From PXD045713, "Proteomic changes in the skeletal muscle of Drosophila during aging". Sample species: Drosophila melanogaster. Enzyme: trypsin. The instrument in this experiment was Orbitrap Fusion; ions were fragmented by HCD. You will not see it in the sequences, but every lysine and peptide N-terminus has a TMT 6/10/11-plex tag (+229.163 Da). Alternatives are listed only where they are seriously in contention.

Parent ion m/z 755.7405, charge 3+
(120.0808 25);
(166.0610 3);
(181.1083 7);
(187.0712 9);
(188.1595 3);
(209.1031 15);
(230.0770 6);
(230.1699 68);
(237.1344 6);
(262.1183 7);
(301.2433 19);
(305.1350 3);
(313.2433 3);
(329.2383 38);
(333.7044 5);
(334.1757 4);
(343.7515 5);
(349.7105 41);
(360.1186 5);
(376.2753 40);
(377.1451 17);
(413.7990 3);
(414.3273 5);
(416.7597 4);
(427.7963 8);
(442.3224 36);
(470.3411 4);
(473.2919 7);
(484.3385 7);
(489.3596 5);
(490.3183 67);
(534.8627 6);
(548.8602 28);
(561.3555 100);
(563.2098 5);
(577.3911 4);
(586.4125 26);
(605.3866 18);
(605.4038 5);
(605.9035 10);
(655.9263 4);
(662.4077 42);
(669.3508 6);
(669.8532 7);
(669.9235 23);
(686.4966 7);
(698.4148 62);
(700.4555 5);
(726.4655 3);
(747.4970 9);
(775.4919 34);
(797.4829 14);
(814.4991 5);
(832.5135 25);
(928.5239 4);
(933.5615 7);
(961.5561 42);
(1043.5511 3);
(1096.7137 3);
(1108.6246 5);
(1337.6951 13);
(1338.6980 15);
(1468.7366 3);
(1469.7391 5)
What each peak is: {"376.2753": "y1 +K", "490.3183": "y2 +N", "561.3555": "y3 +A", "698.4148": "y4 +H", "349.7105": "y4++", "797.4829": "y5 +V", "928.5239": "y6 +M", "1043.5511": "y7 +D", "329.2383": "b1 +V", "442.3224": "b2 +I", "605.3866": "b3 +Y", "662.4077": "b4 +G", "775.4919": "b5 +L", "832.5135": "b6 +G", "961.5561": "b7 +E", "1108.6246": "b8 +F", "1337.6951": "b10 +ND", "1468.7366": "b11 +M", "473.2919": "y2-NH3", "814.4991": "b6-H2O", "301.2433": "a1", "414.3273": "a2", "577.3911": "a3", "747.4970": "a5", "933.5615": "a7", "181.1083": "internal HA-CO", "187.0712": "internal GE", "209.1031": "internal HA", "230.0770": "internal ND", "237.1344": "internal VH", "262.1183": "internal FN", "334.1757": "internal IYG", "377.1451": "internal FND", "120.0808": "immonium F", "230.1699": "tag ion", "1338.6980": "b10 isotope", "1469.7391": "b11 isotope"}
Sequence: VIYGLGEFNDMVHANK, confident
Modified residues: only the fixed ones | Formula: C97[13C]8H163N23[15N]2O28S | Bond coverage: 15 of 15 | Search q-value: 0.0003 | Stretches of unproven order: none